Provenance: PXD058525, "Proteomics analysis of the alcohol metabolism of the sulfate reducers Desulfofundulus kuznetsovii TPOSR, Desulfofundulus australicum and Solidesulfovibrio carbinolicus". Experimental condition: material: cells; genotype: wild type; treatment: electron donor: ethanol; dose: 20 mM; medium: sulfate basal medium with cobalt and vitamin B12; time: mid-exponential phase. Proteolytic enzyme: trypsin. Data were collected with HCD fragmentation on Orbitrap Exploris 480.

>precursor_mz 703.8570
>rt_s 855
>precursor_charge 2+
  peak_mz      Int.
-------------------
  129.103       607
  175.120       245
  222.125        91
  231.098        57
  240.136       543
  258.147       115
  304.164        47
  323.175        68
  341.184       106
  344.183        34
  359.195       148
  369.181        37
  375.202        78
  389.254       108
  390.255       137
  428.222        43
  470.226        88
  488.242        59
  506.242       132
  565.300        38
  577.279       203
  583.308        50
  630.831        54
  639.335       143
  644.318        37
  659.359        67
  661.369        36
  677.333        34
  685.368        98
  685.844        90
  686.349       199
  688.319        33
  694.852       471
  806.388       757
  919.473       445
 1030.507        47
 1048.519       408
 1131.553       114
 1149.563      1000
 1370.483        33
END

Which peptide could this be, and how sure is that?
EKTELTQAMAER
Estimated probability: 99%

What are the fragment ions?
175.120 (y1+); 231.098 (TE internal); 240.136 (b2-H2O+); 258.147 (b2+); 304.164 (y2+); 341.184 (b3-H2O+); 344.183 (TEL internal); 359.195 (b3+); 375.202 (y3+); 470.226 (b4-H2O+); 488.242 (b4+); 506.242 (y4+); 577.279 (y5+); 583.308 (b5-H2O+); 639.335 (y11++); 688.319 (y6-NH3+); 694.852 (prec-H2O++); 806.388 (y7+); 919.473 (y8+); 1030.507 (y9-H2O+); 1048.519 (y9+); 1131.553 (y10-H2O+); 1149.563 (y10+)

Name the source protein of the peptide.
Uncharacterized protein (C3Y92_16745, A0A4P6HNH6, Solidesulfovibrio carbinolicus), residues 217 to 228.